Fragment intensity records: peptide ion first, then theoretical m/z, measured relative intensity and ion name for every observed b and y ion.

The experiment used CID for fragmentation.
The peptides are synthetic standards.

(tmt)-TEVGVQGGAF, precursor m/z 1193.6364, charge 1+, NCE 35
(460.260 35) "b2";(479.225 1) "y5";(559.329 35) "b3"
(616.350 52) "b4";(715.419 66) "b5";(734.383 3) "y8"
(843.477 78) "b6";(863.426 2) "y9";(900.499 31) "b7"
(957.520 53) "b8";(1028.557 100) "b9"

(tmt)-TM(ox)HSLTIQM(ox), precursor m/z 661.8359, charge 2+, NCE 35
(294.112 19) "y2";(351.676 2) "b4²⁺";(407.196 7) "y3"
(408.218 4) "b5²⁺";(458.742 16) "b6²⁺";(478.253 2) "b2"
(496.731 5) "y8²⁺";(508.244 9) "y4";(515.284 13) "b7²⁺"
(579.313 100) "b8²⁺";(615.312 10) "b3";(621.328 19) "y5"
(702.344 6) "b4";(708.360 4) "y6";(815.428 27) "b5"
(845.419 1) "y7";(916.476 20) "b6";(1029.560 54) "b7"
(1157.619 6) "b8"

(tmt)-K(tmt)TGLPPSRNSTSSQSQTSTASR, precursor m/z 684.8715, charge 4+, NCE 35
(262.151 1) "y2";(294.218 6) "b1²⁺";(333.188 2) "y3"
(344.742 8) "b2²⁺";(373.252 32) "b3²⁺";(429.794 50) "b4²⁺"
(432.612 7) "b8³⁺";(434.236 6) "y4";(470.626 4) "b9³⁺"
(478.321 5) "b5²⁺";(499.637 2) "b10³⁺";(521.268 18) "y5"
(533.319 5) "b11³⁺";(562.266 5) "y16³⁺";(570.363 7) "b7²⁺"
(587.428 4) "b1";(591.340 12) "b13³⁺";(620.792 10) "y12²⁺"
(622.315 29) "y6";(626.968 14) "y18³⁺";(634.027 33) "b14³⁺"
(648.414 6) "b8²⁺";(663.037 32) "b15³⁺";(664.308 14) "y13²⁺"
(705.435 23) "b9²⁺";(717.353 1) "y21³⁺";(739.406 14) "b17³⁺"
(745.497 6) "b3";(750.374 12) "y7";(768.417 5) "b18³⁺"
(799.475 6) "b11²⁺";(802.099 4) "b19³⁺";(825.778 7) "b20³⁺"
(837.406 25) "y8";(842.896 10) "y16²⁺";(854.789 32) "b21³⁺"
(858.581 23) "b4";(886.507 6) "b13²⁺";(891.422 17) "y17²⁺"
(939.949 100) "y18²⁺";(950.536 12) "b14²⁺";(965.465 4) "y9"
(994.052 8) "b15²⁺";(996.491 7) "y19²⁺";(1025.001 12) "y20²⁺"
(1052.687 5) "b6";(1058.082 6) "b16²⁺";(1075.525 12) "y21²⁺"
(1108.605 2) "b17²⁺";(1139.529 4) "y11";(1327.608 1) "y13"

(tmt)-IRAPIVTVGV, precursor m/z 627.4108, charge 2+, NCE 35
(274.176 2) "y3";(343.254 1) "b1";(375.224 1) "y4"
(390.768 5) "b5²⁺";(440.303 15) "b6²⁺";(474.292 1) "y5"
(490.826 78) "b7²⁺";(499.355 3) "b2";(540.361 100) "b8²⁺"
(568.871 92) "b9²⁺";(570.393 4) "b3";(780.529 7) "b5"
(879.598 22) "b6";(911.567 2) "y9";(980.645 27) "b7"
(1079.714 5) "b8";(1136.735 2) "b9"

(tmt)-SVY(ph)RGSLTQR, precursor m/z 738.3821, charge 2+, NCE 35
(303.178 10) "y2";(317.202 13) "b1";(404.225 31) "y3"
(416.271 12) "b2";(517.309 15) "y4";(530.750 9) "y8²⁺"
(580.285 9) "y9²⁺";(587.297 7) "b8²⁺";(604.341 16) "y5"
(651.326 57) "b9²⁺";(659.300 100) "b3";(661.363 57) "y6"
(815.401 18) "b4";(817.464 12) "y7";(872.423 7) "b5"
(959.455 4) "b6";(1060.494 16) "y8";(1072.539 23) "b7"
(1159.562 10) "y9";(1173.587 8) "b8";(1301.645 34) "b9"

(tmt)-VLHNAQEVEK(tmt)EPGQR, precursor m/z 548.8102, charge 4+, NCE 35
(175.119 1) "y1";(229.130 2) "y4²⁺";(290.194 28) "b3²⁺"
(329.239 7) "b1";(347.216 94) "b4²⁺";(360.199 3) "y3"
(382.734 86) "b5²⁺";(391.226 8) "y8³⁺";(434.240 1) "y9³⁺"
(442.323 31) "b2";(446.764 33) "b6²⁺";(457.252 51) "y4"
(472.280 16) "y6²⁺";(476.926 2) "y10³⁺";(500.605 2) "y11³⁺"
(511.285 37) "b7²⁺";(536.801 29) "y7²⁺";(538.620 4) "y12³⁺"
(560.819 5) "b8²⁺";(579.382 100) "b3";(584.306 2) "y13³⁺"
(586.294 67) "y5";(611.681 1) "b12³⁺";(625.341 6) "b9²⁺"
(630.688 1) "b13³⁺";(650.857 51) "y9²⁺";(673.374 8) "b14³⁺"
(693.424 4) "b4";(714.886 58) "y10²⁺";(750.404 62) "y11²⁺"
(764.462 5) "b5";(807.426 25) "y12²⁺";(868.491 1) "b11²⁺"

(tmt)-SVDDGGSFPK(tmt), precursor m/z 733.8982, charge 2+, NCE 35
(317.202 8) "b1";(376.276 11) "y1";(416.271 8) "b2"
(473.328 66) "y2";(531.298 63) "b3";(620.397 11) "y3"
(646.325 100) "b4";(703.346 6) "b5";(707.429 6) "y4"
(760.367 6) "b6";(764.450 4) "y5";(821.472 93) "y6"
(847.399 12) "b7";(936.499 46) "y7";(994.468 28) "b8"
(1051.526 13) "y8";(1091.521 2) "b9";(1150.594 6) "y9"

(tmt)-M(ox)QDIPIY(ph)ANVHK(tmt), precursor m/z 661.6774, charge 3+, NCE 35
(257.171 31) "y2²⁺";(306.705 10) "y3²⁺";(363.727 6) "y4²⁺"
(376.276 49) "y1";(377.206 15) "b1";(399.245 10) "y5²⁺"
(505.264 4) "b2";(513.335 100) "y2";(520.760 15) "y6²⁺"
(577.302 4) "y7²⁺";(612.403 27) "y3";(620.291 52) "b3"
(625.828 45) "y8²⁺";(682.370 76) "y9²⁺";(726.446 13) "y4"
(733.375 100) "b4";(739.884 7) "y10²⁺";(797.483 12) "y5"
(804.378 25) "b11²⁺";(830.428 1) "b5";(943.512 18) "b6"
(1040.513 3) "y6";(1186.542 3) "b7";(1250.650 3) "y8"
(1257.579 1) "b8";(1371.622 3) "b9";(1470.690 6) "b10"

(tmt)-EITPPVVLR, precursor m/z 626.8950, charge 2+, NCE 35
(288.203 4) "y2";(359.213 83) "b1";(387.271 4) "y3"
(472.297 57) "b2";(486.340 3) "y4";(573.345 95) "b3"
(583.393 5) "y5";(680.445 100) "y6";(767.450 1) "b5"
(781.493 81) "y7";(866.518 65) "b6";(894.577 95) "y8"
(965.587 63) "b7";(1078.671 42) "b8"

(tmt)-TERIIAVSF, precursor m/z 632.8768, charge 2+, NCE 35
(253.118 14) "y2";(331.218 2) "b1";(352.187 2) "y3"
(365.226 7) "b4²⁺";(421.768 12) "b5²⁺";(423.224 1) "y4"
(457.287 43) "b6²⁺";(460.260 8) "b2";(506.821 68) "b7²⁺"
(536.308 21) "y5";(550.337 100) "b8²⁺";(616.362 5) "b3"
(729.446 3) "b4";(805.493 8) "y7";(842.530 8) "b5"
(913.567 16) "b6";(934.536 4) "y8";(1012.635 23) "b7"
(1099.667 3) "b8"

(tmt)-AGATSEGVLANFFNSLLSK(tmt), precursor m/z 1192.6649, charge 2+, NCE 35
(358.229 5) "b2";(376.276 16) "y1";(429.266 16) "b3"
(463.308 37) "y2";(530.314 19) "b4";(576.392 26) "y3"
(617.346 16) "b5";(689.476 16) "y4";(741.930 1) "y11²⁺"
(746.388 46) "b6";(776.508 25) "y5";(803.410 52) "b7"
(884.496 4) "y14²⁺";(890.551 29) "y6";(902.478 100) "b8"
(1014.054 7) "y17²⁺";(1015.562 85) "b9";(1037.619 34) "y7"
(1042.565 1) "y18²⁺";(1086.599 61) "b10";(1200.642 18) "b11"
(1298.731 57) "y9";(1347.711 30) "b12";(1369.768 75) "y10"
(1482.852 82) "y11";(1494.779 22) "b13";(1581.920 9) "y12"
(1608.822 22) "b14";(1638.942 51) "y13";(1695.854 10) "b15"
(1767.984 12) "y14";(1808.938 16) "b16";(1855.016 16) "y15"
(1922.022 27) "b17";(1956.064 13) "y16"

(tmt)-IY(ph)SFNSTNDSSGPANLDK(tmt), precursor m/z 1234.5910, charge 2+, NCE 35
(376.276 20) "y1";(491.303 7) "y2";(586.284 6) "b2"
(604.387 7) "y3";(673.316 3) "b3";(718.430 9) "y4"
(789.467 2) "y5";(820.384 6) "b4";(886.520 17) "y6"
(934.427 18) "b5";(941.953 1) "y16²⁺";(943.541 23) "y7"
(1021.459 2) "b6";(1030.573 12) "y8";(1117.605 100) "y9"
(1122.507 2) "b7";(1236.550 1) "b8";(1346.675 9) "y11"
(1351.577 77) "b9";(1438.609 3) "b10";(1447.723 6) "y12"
(1525.641 1) "b11";(1534.755 10) "y13";(1582.662 4) "b12"
(1648.798 6) "y14";(1750.752 5) "b14";(1795.866 3) "y15"
(1864.795 5) "b15";(1882.898 3) "y16";(1977.879 5) "b16"

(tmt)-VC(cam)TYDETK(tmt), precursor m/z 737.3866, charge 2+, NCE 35
(329.239 19) "b1";(376.276 16) "y1";(477.323 33) "y2"
(489.269 13) "b2";(590.317 11) "b3";(606.366 94) "y3"
(721.393 20) "y4";(753.380 8) "b4";(868.407 100) "b5"
(884.456 17) "y5";(985.504 17) "y6";(997.450 26) "b6"
(1098.497 10) "b7";(1145.535 40) "y7"

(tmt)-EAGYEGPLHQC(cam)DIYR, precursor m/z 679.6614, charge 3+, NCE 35
(338.182 5) "y2";(359.213 5) "b1";(427.695 3) "y6²⁺"
(430.250 5) "b2";(451.266 39) "y3";(487.271 14) "b3"
(496.224 42) "y7²⁺";(552.766 2) "y8²⁺";(566.293 9) "y4"
(592.301 27) "b9²⁺";(601.293 19) "y9²⁺";(629.803 100) "y10²⁺"
(650.335 25) "b4";(656.330 31) "b10²⁺";(726.324 40) "y5"
(736.346 5) "b11²⁺";(775.856 3) "y12²⁺";(779.377 58) "b5"
(793.859 63) "b12²⁺";(804.367 6) "y13²⁺";(836.399 47) "b6"
(839.886 9) "y14²⁺";(850.401 14) "b13²⁺";(854.383 64) "y6"
(931.933 31) "b14²⁺";(933.452 14) "b7";(991.441 36) "y7"
(1046.536 42) "b8";(1104.526 5) "y8";(1183.594 6) "b9"
(1201.578 7) "y9";(1258.600 2) "y10";(1387.642 1) "y11"